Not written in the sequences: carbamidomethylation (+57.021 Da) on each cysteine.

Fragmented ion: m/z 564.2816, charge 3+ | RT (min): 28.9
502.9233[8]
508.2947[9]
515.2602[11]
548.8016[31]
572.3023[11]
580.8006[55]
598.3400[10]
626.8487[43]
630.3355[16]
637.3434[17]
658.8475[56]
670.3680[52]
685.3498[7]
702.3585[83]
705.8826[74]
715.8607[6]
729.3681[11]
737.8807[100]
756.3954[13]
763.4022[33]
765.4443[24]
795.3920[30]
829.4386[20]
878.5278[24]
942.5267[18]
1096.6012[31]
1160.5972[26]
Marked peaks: 572.3023 = y4+, 829.4386 = y6+ +KE, 942.5267 = y7+ +L, 1160.5972 = y9+ +SM, 580.8006 = y9++, 630.3355 = y10++ +V, 658.8475 = y11++ +G, 702.3585 = y12++ +S, 737.8807 = y13++ +A, 795.3920 = y14++ +D, 685.3498 = b13++, 637.3434 = y5-CH4SO+, 765.4443 = y6-CH4SO+, 878.5278 = y7-CH4SO+, 1096.6012 = y9-CH4SO+, 548.8016 = y9-CH4SO++, 598.3400 = y10-CH4SO++, 626.8487 = y11-CH4SO++, 670.3680 = y12-CH4SO++, 705.8826 = y13-CH4SO++, 729.3681 = y13-NH3++
Matches: {"TDASGVSMLKEHLM[Oxidation]R": "98%"}
Mods: oxidation on M14; Backbone bonds with an ion: 10 of 14; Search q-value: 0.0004; Protein: Nucleic acid-binding, OB-fold-like protein (F24G16.250, Q9M1X8); Species: Arabidopsis thaliana

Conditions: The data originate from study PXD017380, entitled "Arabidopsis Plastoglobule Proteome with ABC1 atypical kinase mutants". Organism: Arabidopsis thaliana. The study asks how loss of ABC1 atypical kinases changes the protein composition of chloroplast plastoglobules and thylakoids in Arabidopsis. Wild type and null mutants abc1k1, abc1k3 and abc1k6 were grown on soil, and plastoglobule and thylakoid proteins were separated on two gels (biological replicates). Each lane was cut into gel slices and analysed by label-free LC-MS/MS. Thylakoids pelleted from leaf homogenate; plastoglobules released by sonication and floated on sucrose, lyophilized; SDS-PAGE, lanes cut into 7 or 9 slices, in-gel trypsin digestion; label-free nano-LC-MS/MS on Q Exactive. Conditions of this sample: strain: Col-0; time: 2.5 weeks growth; medium: soil, 16 hour photoperiod. Protease for the digest: trypsin. Data were collected on Q Exactive.